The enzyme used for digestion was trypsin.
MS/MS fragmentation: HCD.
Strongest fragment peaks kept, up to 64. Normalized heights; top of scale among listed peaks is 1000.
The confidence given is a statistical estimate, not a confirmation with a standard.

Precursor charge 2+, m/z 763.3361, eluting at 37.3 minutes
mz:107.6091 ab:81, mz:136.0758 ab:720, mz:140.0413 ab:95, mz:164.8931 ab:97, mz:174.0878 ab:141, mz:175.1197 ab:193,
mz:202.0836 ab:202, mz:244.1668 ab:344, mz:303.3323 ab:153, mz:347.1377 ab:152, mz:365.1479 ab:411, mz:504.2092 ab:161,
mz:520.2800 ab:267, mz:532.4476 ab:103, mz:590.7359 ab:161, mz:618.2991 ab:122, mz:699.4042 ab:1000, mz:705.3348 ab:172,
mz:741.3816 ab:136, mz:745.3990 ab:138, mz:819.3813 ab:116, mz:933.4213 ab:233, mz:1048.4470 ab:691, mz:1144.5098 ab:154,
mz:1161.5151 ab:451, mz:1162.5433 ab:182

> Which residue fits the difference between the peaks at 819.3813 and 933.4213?
The gap comes to 114.0400. The residue that fits is asparagine (N), residue mass 114.0429.

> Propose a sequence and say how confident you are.
NSYLDNNSNGNSAR 99%

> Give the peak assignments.
136.0758 immonium Y, 1048.4470 y10, 365.1479 b3, 933.4213 y9, 202.0836 b2, 175.1197 y1, 705.3348 y7, 1144.5098 y11-17, 347.1377 b3-18, 174.0878 a2, 618.2991 y6, 819.3813 y8

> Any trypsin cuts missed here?
No missed sites.

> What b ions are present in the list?
b2 and b3.